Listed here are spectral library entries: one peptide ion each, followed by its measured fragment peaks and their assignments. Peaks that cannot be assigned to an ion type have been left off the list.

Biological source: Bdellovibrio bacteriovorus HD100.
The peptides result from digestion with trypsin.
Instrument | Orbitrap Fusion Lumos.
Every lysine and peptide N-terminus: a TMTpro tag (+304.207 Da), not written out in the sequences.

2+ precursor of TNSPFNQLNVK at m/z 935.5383
305.214;25 = intact tag,
378.268;9 = a1,
406.262;40 = b1,
451.320;100 = y1,
487.226;11 = internal-PFNQ,
492.309;11 = a2,
520.306;51 = b2,
550.389;50 = y2,
579.342;23 = a3,
607.336;80 = b3,
664.431;78 = y3,
714.355;14 = internal-PFNQLN,
777.515;40 = y4,
823.461;17 = a5,
851.455;34 = b5,
888.548;13 = y5-NH3,
905.571;13 = y5,
926.526;25 = precursor-H2O++,
927.023;93 = precursor-NH3++,
965.495;34 = b6,
1019.617;20 = y6,
1093.561;50 = b7,
1178.651;9 = a8,
1206.644;30 = b8,
1246.710;11 = y8-NH3,
1263.739;58 = y8,
1320.689;48 = b9,
1350.771;16 = y9,
1419.753;29 = b10,
1464.807;11 = y10
Reliability: secure

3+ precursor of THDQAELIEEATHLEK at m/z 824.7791
110.071;15 = H immonium,
223.154;2 = internal-HL-CO,
239.113;4 = internal-TH,
251.150;5 = internal-HL,
305.214;5 = intact tag,
310.151;3 = internal-ATH,
329.677;3 = b3++,
352.197;2 = internal-THL,
372.175;2 = internal-IEE,
393.707;16 = b4++,
406.260;10 = b1,
415.755;30 = y4++,
429.225;20 = b5++,
451.319;35 = y1,
466.278;10 = y5++,
485.233;4 = b6-NH3++,
493.746;100 = b6++,
501.796;5 = y6++,
543.319;7 = b2,
550.288;68 = b7++,
562.350;4 = y2-H2O,
566.319;7 = y7++,
580.362;60 = y2,
606.830;20 = b8++,
630.840;6 = y8++,
658.347;18 = b3,
671.350;27 = b9++,
693.446;51 = y3,
735.871;17 = b10++,
743.924;3 = y10++,
771.388;9 = b11++,
786.406;7 = b4,
812.909;10 = b12-H2O++,
818.774;9 = precursor-H2O+++,
830.505;31 = y4,
857.442;7 = b5,
881.439;7 = b13-H2O++,
890.448;6 = b13++,
907.995;2 = y13++,
931.552;19 = y5,
946.983;5 = b14++,
958.491;2 = a6,
965.507;3 = y14++,
986.485;21 = b6,
1002.591;10 = y6,
1011.500;7 = b15++,
1034.036;7 = y15++,
1071.575;3 = a7,
1099.566;17 = b7,
1131.634;6 = y7,
1212.649;11 = b8,
1242.662;5 = y8-H2O,
1260.677;11 = y8,
1341.699;8 = b9,
1373.754;7 = y9,
1470.734;6 = b10,
1486.841;3 = y10,
1541.782;7 = b11,
1615.887;3 = y11,
1624.814;10 = b12-H2O,
1642.826;5 = b12
Reliability: secure

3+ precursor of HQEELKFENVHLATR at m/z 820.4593
276.166;16 = y2,
305.214;65 = intact tag,
347.203;51 = y3,
414.278;44 = a1,
414.712;14 = b4++,
442.274;90 = b1,
460.286;31 = y4,
570.331;46 = b2,
597.345;100 = y5,
687.404;44 = b6++,
696.414;23 = y6,
699.371;31 = b3,
759.942;17 = y10++,
810.459;70 = y7,
814.787;59 = precursor-NH3+++,
828.417;52 = b4,
932.022;27 = b10++,
939.497;51 = y8,
941.501;36 = b5,
945.525;20 = y13++,
1000.537;25 = b11++,
1001.044;53 = y14-NH3++,
1009.553;45 = y14++,
1010.051;87 = y14++ 13C,
1086.565;84 = y9,
1631.944;14 = y11
Reliability: secure

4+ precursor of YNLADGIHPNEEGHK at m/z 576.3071
110.071;71 = H immonium,
212.103;5 = internal-PN,
235.119;8 = internal-HP,
244.092;3 = internal-NE,
294.693;25 = y2++,
305.215;15 = intact tag,
308.172;8 = internal-GIH,
323.204;12 = y3++,
341.145;7 = internal-PNE,
348.206;10 = internal-IHP,
417.885;18 = y8+++,
423.198;8 = internal-DGIH,
440.284;7 = a1,
451.320;67 = y1,
452.249;7 = y5++,
468.279;30 = b1,
470.188;8 = internal-PNEE,
474.587;7 = y10+++,
509.268;16 = y6++,
557.794;89 = y7++,
582.321;100 = b2,
588.379;13 = y2,
617.319;23 = y8-H2O++,
626.325;16 = y8++,
645.401;18 = y3,
664.269;13 = internal-PNEEGH,
667.410;10 = a3,
695.405;41 = b3,
711.376;12 = y10++,
766.445;9 = b4,
768.890;16 = y11++,
774.443;8 = y4,
804.411;14 = y12++,
829.415;4 = b12++,
857.922;8 = b13++,
860.954;2 = y13++,
881.469;27 = b5,
903.484;7 = y5,
938.491;45 = b6,
1000.508;3 = y6-NH3,
1017.528;7 = y6,
1023.578;12 = a7,
1051.574;27 = b7,
1096.565;3 = y7-H2O,
1114.581;28 = y7,
1188.638;6 = b8
Reliability: secure

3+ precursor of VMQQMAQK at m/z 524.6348
260.106;9 = internal-MQ,
281.680;7 = y2-NH3++,
305.215;23 = intact tag,
376.288;15 = a1,
404.283;100 = b1,
451.320;86 = y1,
535.324;88 = b2,
562.354;26 = y2-NH3,
579.380;43 = y2,
635.386;9 = a3,
650.417;46 = y3,
663.382;69 = b3,
781.458;12 = y4,
791.441;61 = b4
Reliability: secure